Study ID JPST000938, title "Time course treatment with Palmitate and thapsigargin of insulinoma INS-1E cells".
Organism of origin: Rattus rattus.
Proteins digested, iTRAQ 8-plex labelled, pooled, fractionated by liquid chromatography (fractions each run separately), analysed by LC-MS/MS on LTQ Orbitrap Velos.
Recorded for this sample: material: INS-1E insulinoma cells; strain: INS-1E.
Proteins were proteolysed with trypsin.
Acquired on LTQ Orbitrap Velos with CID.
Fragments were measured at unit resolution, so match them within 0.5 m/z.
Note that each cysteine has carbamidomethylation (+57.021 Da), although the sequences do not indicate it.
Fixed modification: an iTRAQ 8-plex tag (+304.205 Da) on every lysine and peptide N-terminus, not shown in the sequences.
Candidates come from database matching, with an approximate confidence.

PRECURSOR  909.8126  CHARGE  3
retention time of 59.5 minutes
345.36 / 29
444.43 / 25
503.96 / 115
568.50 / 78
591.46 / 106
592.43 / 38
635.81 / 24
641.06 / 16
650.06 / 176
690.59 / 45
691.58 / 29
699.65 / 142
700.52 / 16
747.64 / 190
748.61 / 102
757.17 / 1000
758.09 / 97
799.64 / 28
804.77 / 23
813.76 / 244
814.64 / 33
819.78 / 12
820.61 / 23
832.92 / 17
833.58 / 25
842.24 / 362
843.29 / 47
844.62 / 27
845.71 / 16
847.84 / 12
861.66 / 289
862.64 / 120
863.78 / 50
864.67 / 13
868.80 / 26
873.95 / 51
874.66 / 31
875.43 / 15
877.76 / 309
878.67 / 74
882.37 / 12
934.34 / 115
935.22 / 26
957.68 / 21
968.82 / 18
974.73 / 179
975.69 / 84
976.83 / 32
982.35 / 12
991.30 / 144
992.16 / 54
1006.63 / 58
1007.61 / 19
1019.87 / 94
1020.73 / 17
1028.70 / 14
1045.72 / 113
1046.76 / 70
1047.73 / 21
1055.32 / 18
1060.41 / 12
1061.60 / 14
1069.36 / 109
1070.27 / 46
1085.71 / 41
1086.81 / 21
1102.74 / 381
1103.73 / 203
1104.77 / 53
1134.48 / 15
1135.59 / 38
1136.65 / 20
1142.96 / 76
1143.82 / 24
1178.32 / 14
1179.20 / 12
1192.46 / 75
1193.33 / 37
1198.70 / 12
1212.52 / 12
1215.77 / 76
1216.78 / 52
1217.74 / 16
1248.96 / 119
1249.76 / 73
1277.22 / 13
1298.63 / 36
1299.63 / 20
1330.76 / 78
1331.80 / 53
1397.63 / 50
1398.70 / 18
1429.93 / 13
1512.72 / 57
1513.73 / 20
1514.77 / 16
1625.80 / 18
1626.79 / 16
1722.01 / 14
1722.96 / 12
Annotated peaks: 345.36 y3 +LGR, 444.43 y4 +V, 591.46 y5 +F, 690.59 y6 +V, 747.64 y7 +G, 974.73 y9 +LN, 1045.72 y10 +A, 1102.74 y11 +G, 1215.77 y12 +I, 1330.76 y13 +D, 1429.93 y14 +V, 820.61 b4, 1006.63 b6 +AD, 503.96 b6^2, 1135.59 b7 +E, 568.50 b7^2, 1298.63 b8 +Y, 650.06 b8^2, 1397.63 b9 +V, 699.65 b9^2, 1512.72 b10 +D, 757.17 b10^2, 813.76 b11^2 +I, 842.24 b12^2 +G, 877.76 b13^2 +A, 934.34 b14^2 +L, 991.30 b15^2 +N, 1019.87 b16^2 +G, 1069.36 b17^2 +V, 1142.96 b18^2 +F, 1192.46 b19^2 +V, 1248.96 b20^2 +L, 844.62 y8-17, 957.68 y9-17, 1085.71 y11-17, 861.66 y8 or y16^2, 592.43 y5 isotope, 748.61 y7 isotope, 845.71 y8-17 isotope, 975.69 y9 isotope, 1007.61 b6 isotope, 1046.76 y10 isotope, 1086.81 y11-17 isotope, 1103.73 y11 isotope, 1136.65 b7 isotope, 1216.78 y12 isotope, 1299.63 b8 isotope, 1331.80 y13 isotope, 1398.70 b9 isotope, 1513.73 b10 isotope
Putative IDs:
  TREEADEYVDIGALNGVFVLGR 99%
Elemental formula: C113[13C]7H191N32[15N]O39
Precursor error: -0.8 ppm
Share of listed intensity explained: 80%
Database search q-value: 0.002
Protein match: ATP-citrate synthase (Acly, P16638)
Residues: 1043-1064